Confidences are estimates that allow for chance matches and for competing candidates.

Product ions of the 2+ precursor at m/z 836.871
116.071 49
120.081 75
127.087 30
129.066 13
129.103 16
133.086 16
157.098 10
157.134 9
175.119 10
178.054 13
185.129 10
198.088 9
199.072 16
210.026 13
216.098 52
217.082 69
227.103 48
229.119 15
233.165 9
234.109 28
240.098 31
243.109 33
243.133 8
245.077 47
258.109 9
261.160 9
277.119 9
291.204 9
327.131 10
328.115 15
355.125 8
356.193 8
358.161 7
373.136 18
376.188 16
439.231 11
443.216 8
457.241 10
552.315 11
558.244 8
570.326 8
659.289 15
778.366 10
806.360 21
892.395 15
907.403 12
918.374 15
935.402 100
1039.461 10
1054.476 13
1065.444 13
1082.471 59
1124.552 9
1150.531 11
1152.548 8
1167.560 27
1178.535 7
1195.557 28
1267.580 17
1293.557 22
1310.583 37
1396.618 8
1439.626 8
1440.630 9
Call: [+43.0058]-GWRDTFEFLDEQS, probability 85%
Chemical formula: C74H101N19O26; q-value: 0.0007; Protein: NADH-quinone oxidoreductase subunit C (nuoC, A0A0S4KUL7); Location: 152-164; Measured neutral mass: 1671.727 Da
Peak annotations:
120.081: immonium F
216.098: y2-H2O
217.082: y2-NH3
229.119: int LD
233.165: int FL-CO
234.109: y2
240.098: int EQ-H2O
245.077: int DE
258.109: int EQ
261.160: int FL
277.119: int FE
355.125: int DEQ-H2O
358.161: int LDE
373.136: int DEQ
376.188: int FLD
443.216: b3
558.244: b4
659.289: b5
778.366: a6
806.360: b6
907.403: a7
918.374: b7-NH3
935.402: b7
1054.476: a8
1065.444: b8-NH3
1082.471: b8
1167.560: a9
1178.535: b9-NH3
1195.557: b9
1293.557: b10-NH3
1310.583: b10
1439.626: b11
1440.630: b11 isotope

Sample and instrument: Source species: Candidatus Nitrospira inopinata. Proteolysis was carried out with trypsin. Spectra were recorded on Q Exactive HF using HCD fragmentation.